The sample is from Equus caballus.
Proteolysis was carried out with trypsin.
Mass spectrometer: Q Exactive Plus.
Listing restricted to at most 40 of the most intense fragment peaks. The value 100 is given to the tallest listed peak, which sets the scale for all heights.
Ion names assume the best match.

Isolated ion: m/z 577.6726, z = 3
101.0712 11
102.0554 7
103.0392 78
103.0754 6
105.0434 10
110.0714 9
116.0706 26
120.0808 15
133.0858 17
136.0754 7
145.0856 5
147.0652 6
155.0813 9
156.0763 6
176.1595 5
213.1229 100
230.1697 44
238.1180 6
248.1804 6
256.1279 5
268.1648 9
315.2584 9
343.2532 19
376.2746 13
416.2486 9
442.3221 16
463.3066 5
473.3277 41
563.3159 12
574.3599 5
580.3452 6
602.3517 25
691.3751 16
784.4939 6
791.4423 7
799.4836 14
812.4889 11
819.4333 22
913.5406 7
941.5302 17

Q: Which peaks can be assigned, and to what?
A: 101.0712 is immonium Q | 120.0808 is immonium F | 230.1697 is cleaved tag | 238.1180 is internal PGT-H2O | 256.1279 is internal PGT | 268.1648 is internal IPG | 376.2746 is y1 | 416.2486 is b1 | 473.3277 is y2 | 563.3159 is b2 | 691.3751 is b3 | 791.4423 is a4 | 799.4836 is y6 | 819.4333 is b4

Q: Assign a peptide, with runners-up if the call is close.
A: (+229.16)-WFQQIPGTAPK(+229.16) [99%]